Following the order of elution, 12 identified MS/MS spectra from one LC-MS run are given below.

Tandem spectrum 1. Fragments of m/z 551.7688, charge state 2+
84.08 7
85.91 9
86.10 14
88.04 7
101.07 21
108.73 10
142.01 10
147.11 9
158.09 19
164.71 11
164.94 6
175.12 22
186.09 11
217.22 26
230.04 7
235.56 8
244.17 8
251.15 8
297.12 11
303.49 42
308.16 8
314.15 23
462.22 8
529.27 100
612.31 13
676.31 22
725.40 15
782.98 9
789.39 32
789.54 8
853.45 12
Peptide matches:
1. NAQLM[Oxidation]PGAER 99%
Molecular formula: C44H75N15O16S
Error: -0.6 ppm
Assigned peaks:
175.12  y1
529.27  y5
676.31  y6
789.39  y7
186.09  b2
314.15  b3
612.31  y6-CH4SO
725.40  y7-CH4SO
853.45  y8-CH4SO
297.12  b3-NH3
158.09  a2
86.10  Imm-L/I
101.07  Imm-Q

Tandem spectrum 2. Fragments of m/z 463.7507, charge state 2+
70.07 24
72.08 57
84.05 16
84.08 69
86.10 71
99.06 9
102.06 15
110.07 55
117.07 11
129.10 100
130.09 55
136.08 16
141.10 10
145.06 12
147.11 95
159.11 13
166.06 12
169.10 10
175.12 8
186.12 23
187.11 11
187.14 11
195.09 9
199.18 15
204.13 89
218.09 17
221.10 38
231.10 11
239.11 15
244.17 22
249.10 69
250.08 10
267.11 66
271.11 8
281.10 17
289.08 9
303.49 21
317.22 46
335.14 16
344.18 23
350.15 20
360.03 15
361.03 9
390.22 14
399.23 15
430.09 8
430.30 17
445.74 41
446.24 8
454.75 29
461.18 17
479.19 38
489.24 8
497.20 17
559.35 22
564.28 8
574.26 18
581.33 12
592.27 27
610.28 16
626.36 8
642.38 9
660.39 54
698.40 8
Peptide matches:
1. EHTEILGK 99%
Molecular formula: C40H67N11O14
Error: -0.1 ppm
Assigned peaks:
147.11  y1
204.13  y2
317.22  y3
430.30  y4
559.35  y5
660.39  y6
399.23  y7^2
267.11  b2
497.20  b4
610.28  b5
129.10  y1-H2O
130.09  y1-NH3
186.12  y2-H2O
187.11  y2-NH3
642.38  y6-H2O
390.22  y7-H2O^2
350.15  b3-H2O
479.19  b4-H2O
592.27  b5-H2O
102.06  a1
239.11  a2
454.75  p-H2O^2
231.10  int(TE)
344.18  int(TEI)
84.05  Imm-E-H2O
84.08  Imm-K-NH3
86.10  Imm-L/I
110.07  Imm-H

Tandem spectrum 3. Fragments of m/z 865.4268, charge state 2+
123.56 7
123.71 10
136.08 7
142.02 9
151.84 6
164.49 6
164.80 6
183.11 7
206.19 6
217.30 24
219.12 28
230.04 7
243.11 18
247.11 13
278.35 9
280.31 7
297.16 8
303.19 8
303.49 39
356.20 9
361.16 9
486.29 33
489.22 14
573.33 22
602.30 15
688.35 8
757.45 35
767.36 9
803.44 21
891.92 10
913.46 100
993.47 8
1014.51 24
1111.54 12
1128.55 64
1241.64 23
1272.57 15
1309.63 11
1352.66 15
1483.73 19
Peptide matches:
1. M[Oxidation]VNQLNTPQDSPELK 99%
Molecular formula: C72H120N20O27S
Error: +2.2 ppm
Assigned peaks:
486.29  y4
573.33  y5
688.35  y6
913.46  y8
1014.51  y9
1128.55  y10
1241.64  y11
1483.73  y13
247.11  b2
361.16  b3
489.22  b4
602.30  b5
1111.54  y10-NH3
1352.66  y12-NH3
183.11  b2-CH4SO
297.16  b3-CH4SO
219.12  a2
243.11  int(NQ)
356.20  int(NQL)

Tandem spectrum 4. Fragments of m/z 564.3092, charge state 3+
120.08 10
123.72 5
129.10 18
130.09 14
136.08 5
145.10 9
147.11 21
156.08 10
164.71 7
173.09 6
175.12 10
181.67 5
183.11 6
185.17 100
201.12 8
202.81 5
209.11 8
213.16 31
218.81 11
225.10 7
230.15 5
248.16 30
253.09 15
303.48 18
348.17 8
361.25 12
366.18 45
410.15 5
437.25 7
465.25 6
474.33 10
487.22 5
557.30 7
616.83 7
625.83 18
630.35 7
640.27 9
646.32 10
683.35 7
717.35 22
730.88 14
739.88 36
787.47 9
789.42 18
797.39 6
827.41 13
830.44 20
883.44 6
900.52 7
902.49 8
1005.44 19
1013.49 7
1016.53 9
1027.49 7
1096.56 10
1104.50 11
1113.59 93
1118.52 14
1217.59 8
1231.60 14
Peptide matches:
1. LVLDHPNDNAQLLTK 99%
Molecular formula: C74H123N21O24
Error: +0.5 ppm
Assigned peaks:
147.11  y1
248.16  y2
361.25  y3
474.33  y4
787.47  y7
902.49  y8
1016.53  y9
1113.59  y10
557.30  y10^2
625.83  y11^2
683.35  y12^2
739.88  y13^2
213.16  b2
789.42  b7
1217.59  b11
129.10  y1-H2O
130.09  y1-NH3
230.15  y2-H2O
1096.56  y10-NH3
616.83  y11-H2O^2
730.88  y13-H2O^2
185.17  a2
225.10  int(DH-CO)
253.09  int(DH)
366.18  int(LDH)
465.25  int(VLDH)
640.27  int(PNDNAQ)

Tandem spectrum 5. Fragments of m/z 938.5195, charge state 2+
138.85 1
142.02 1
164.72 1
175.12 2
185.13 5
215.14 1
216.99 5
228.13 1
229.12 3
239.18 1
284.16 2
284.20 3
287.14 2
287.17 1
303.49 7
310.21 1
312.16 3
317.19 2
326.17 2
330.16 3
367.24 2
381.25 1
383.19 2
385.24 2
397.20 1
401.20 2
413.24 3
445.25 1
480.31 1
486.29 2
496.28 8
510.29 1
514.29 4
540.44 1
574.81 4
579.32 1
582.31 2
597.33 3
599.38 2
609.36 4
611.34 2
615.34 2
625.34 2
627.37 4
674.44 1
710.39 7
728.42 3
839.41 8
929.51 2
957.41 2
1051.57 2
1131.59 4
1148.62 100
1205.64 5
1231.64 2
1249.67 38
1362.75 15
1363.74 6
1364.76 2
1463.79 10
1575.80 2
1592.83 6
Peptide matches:
1. LAVETLTPIVEQHQAAR 99%
Molecular formula: C82H138N24O26
Error: +1.6 ppm
Assigned peaks:
175.12  y1
317.19  y3
445.25  y4
582.31  y5
839.41  y7
1051.57  y9
1148.62  y10
574.81  y10^2
1249.67  y11
625.34  y11^2
1362.75  y12
1463.79  y13
1592.83  y14
185.13  b2
284.20  b3
413.24  b4
514.29  b5
627.37  b6
728.42  b7
1131.59  y10-NH3
496.28  b5-H2O
609.36  b6-H2O
385.24  a4
486.29  a5
929.51  p-H2O^2
215.14  int(TL)
229.12  int(VE)
310.21  int(PIV)
312.16  int(VET-H2O)
330.16  int(VET)
401.20  int(AVET)

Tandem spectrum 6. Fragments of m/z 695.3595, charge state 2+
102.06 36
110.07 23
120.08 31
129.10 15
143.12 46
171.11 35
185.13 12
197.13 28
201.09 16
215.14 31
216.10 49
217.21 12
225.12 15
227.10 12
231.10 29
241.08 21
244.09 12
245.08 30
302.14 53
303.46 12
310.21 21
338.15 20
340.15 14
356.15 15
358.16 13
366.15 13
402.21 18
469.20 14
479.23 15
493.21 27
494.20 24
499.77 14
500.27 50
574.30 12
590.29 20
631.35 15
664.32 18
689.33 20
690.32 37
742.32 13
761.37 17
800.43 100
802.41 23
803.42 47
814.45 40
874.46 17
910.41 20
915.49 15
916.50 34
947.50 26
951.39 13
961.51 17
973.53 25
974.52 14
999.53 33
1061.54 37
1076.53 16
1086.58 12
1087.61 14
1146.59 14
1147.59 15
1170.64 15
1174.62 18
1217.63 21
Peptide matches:
1. SQINFPIGGATER 90%
Molecular formula: C60H96N18O20
Error: -0.3 ppm
Assigned peaks:
947.50  y9
1061.54  y10
1174.62  y11
216.10  b2
590.29  b5
800.43  b7
102.06  Imm-E
120.08  Imm-F

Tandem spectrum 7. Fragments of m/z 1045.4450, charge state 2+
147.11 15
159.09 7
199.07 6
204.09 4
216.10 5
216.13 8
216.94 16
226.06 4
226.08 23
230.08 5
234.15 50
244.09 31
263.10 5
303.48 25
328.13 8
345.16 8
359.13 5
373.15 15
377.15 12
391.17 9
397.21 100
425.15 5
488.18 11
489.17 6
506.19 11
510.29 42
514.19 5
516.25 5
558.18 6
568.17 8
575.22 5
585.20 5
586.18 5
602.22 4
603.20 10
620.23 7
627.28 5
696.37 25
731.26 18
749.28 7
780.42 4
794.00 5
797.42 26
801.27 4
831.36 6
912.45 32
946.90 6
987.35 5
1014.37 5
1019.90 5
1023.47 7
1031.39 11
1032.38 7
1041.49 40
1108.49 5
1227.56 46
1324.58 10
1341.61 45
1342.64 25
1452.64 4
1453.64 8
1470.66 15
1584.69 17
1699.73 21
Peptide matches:
1. ENFDNENWEDTWIYSK 99%
Molecular formula: C94H124N22O33
Error: +2.6 ppm
Assigned peaks:
147.11  y1
234.15  y2
397.21  y3
510.29  y4
696.37  y5
797.42  y6
912.45  y7
1041.49  y8
1227.56  y9
1341.61  y10
1470.66  y11
1584.69  y12
1699.73  y13
244.09  b2
391.17  b3
506.19  b4
620.23  b5
749.28  b6
216.13  y2-H2O
1023.47  y8-H2O
1324.58  y10-NH3
1452.64  y11-H2O
1453.64  y11-NH3
226.08  b2-H2O
373.15  b3-H2O
488.18  b4-H2O
602.22  b5-H2O
603.20  b5-NH3
731.26  b6-H2O
1031.39  b8-H2O
1032.38  b8-NH3
216.10  a2
230.08  int(DN)
263.10  int(FD)
377.15  int(NFD)
516.25  int(DTWI)
159.09  Imm-W

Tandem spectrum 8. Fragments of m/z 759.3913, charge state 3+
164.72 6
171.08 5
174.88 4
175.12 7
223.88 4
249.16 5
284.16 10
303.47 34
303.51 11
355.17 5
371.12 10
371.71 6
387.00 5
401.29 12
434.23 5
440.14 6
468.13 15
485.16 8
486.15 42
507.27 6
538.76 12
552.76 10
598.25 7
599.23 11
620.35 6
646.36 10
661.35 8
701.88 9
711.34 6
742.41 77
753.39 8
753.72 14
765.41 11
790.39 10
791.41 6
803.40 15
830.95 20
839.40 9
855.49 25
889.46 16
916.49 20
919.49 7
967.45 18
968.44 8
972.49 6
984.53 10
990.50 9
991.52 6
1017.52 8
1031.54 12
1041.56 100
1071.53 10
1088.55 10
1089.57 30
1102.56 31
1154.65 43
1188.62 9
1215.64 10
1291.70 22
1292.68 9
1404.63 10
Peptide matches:
1. QSGDDLLQQHLGELPEDILR 90%
Molecular formula: C97H158N28O35
Error: +3.3 ppm
Assigned peaks:
175.12  y1
401.29  y3
742.41  y6
371.71  y6^2
855.49  y7
984.53  y8
1041.56  y9
1154.65  y10
1291.70  y11
646.36  y11^2
830.95  y14^2
711.34  b13^2
765.41  y13-H2O^2
371.12  b4-NH3
485.16  b5-H2O
486.15  b5-NH3
598.25  b6-H2O
599.23  b6-NH3
839.40  b8-H2O
967.45  b9-H2O
968.44  b9-NH3
552.76  b10-H2O^2
1404.63  b13-NH3
753.39  p-H2O^3
753.72  p-NH3^3
507.27  int(LQQH)
Apparently also in the isolation window: EELLHPVGDVVAQVENLGTEK, charge 3, m/z 759.40; its peaks: y4 434.23, y6 661.35, y7 790.39, y8 889.46, y9 1017.52, y10 1088.55, b11 1188.62

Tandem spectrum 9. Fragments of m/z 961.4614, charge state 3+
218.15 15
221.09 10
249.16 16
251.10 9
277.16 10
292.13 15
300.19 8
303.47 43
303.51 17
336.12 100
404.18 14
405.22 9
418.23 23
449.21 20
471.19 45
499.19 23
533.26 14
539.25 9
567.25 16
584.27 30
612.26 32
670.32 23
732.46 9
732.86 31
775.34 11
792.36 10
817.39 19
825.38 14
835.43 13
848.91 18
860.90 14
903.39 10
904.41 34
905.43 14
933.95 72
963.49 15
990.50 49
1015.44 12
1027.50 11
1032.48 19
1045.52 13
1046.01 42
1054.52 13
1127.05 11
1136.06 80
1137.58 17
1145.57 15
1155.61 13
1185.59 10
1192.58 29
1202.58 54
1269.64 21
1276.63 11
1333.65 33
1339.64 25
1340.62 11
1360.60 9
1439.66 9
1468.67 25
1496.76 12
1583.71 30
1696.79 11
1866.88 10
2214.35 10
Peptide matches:
1. YGDYLYQLGLIDEHGLQSFHDAEAK 99%
Molecular formula: C131H188N32O42
Error: +2.2 ppm
Assigned peaks:
218.15  y2
418.23  y4
533.26  y5
670.32  y6
817.39  y7
904.41  y8
1032.48  y9
1145.57  y10
1202.58  y11
1339.64  y12
1468.67  y13
1583.71  y14
792.36  y14^2
1696.79  y15
848.91  y15^2
905.43  y16^2
1866.88  y17
933.95  y17^2
990.50  y18^2
1054.52  y19^2
1136.06  y20^2
1192.58  y21^2
221.09  b2
336.12  b3
499.19  b4
612.26  b5
775.34  b6
903.39  b7
1015.44  y9-NH3
1045.52  y19-H2O^2
1046.01  y19-NH3^2
1127.05  y20-H2O^2
860.90  b15-NH3^2
471.19  a4
584.27  a5
249.16  int(YL-CO)
277.16  int(YL)
292.13  int(YQ)
405.22  int(LYQ)
449.21  int(GDYL)

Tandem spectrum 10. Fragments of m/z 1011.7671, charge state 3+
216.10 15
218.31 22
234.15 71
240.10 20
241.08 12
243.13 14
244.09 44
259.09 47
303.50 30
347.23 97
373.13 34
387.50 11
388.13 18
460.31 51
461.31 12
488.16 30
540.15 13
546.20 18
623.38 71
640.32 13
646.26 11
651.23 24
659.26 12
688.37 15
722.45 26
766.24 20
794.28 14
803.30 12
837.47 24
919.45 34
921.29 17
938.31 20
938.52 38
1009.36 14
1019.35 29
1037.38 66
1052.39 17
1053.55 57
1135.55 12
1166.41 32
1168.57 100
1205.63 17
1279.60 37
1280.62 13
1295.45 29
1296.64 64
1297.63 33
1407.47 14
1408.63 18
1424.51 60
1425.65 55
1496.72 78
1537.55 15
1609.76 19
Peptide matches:
1. NEEDYDDGVEEELAEQDDTDVYILSK 99%
Molecular formula: C127H189N29O57
Error: +0.4 ppm
Assigned peaks:
234.15  y2
347.23  y3
460.31  y4
623.38  y5
722.45  y6
837.47  y7
938.52  y8
1053.55  y9
1168.57  y10
1296.64  y11
1496.72  y13
244.09  b2
373.13  b3
488.16  b4
651.23  b5
766.24  b6
938.31  b8
1037.38  b9
1166.41  b10
1295.45  b11
1424.51  b12
1279.60  y11-NH3
1408.63  y12-NH3
921.29  b8-NH3
1019.35  b9-H2O
1407.47  b12-NH3
216.10  a2
241.08  int(EE-H2O)
243.13  int(EL)
259.09  int(EE)
388.13  int(EEE)

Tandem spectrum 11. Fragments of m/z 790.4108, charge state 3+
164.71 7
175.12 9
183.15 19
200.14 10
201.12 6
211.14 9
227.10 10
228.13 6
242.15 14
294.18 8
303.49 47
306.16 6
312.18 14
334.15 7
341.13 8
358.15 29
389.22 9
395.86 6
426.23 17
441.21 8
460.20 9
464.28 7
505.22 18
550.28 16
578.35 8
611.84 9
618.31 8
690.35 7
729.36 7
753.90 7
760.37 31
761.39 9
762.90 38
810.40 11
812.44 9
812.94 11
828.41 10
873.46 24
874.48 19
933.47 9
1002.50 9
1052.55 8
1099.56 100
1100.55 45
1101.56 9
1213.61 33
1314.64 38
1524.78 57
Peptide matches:
1. GNWFIQVPITNPELATFEHR 90%
Molecular formula: C110H161N29O30
Error: +6.0 ppm
Assigned peaks:
175.12  y1
312.18  y2
760.37  y6
873.46  y7
1002.50  y8
1099.56  y9
550.28  y9^2
1213.61  y10
1314.64  y11
1524.78  y13
762.90  y13^2
812.44  y14^2
358.15  b3
505.22  b4
618.31  b5
753.90  y13-H2O^2
341.13  b3-NH3
828.41  b7-NH3
183.15  int(PI-CO)
200.14  int(QV-CO)
211.14  int(PI)
227.10  int(PE)
228.13  int(QV)
242.15  int(IQ)
306.16  int(WF-CO)
334.15  int(WF)
389.22  int(FIQ)
426.23  int(PITN)
812.94  y14^2 isotope

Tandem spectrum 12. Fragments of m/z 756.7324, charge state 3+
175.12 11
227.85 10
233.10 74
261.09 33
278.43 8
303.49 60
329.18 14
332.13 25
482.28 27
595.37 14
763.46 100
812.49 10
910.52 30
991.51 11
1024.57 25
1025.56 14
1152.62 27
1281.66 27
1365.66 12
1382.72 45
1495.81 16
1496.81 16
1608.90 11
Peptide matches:
1. C[+58.0055]VALSQLLTEQNFPAIGIHR 90%
Assigned peaks:
175.12  y1
482.28  y4
595.37  y5
763.46  y7
910.52  y8
1024.57  y9
1152.62  y10
1281.66  y11
1382.72  y12
1495.81  y13
1608.90  y14
261.09  b2
332.13  b3
233.10  a2
329.18  int(LSQ)
1496.81  y13 isotope

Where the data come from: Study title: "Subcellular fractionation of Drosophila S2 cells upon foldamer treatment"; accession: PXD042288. Sample from Drosophila melanogaster. Conditions of this sample: material: cultured cells; medium: Schneider's Drosophila medium; time: 48 h. Digest: trypsin. Acquisition details: instrument Q Exactive HF, fragmentation HCD.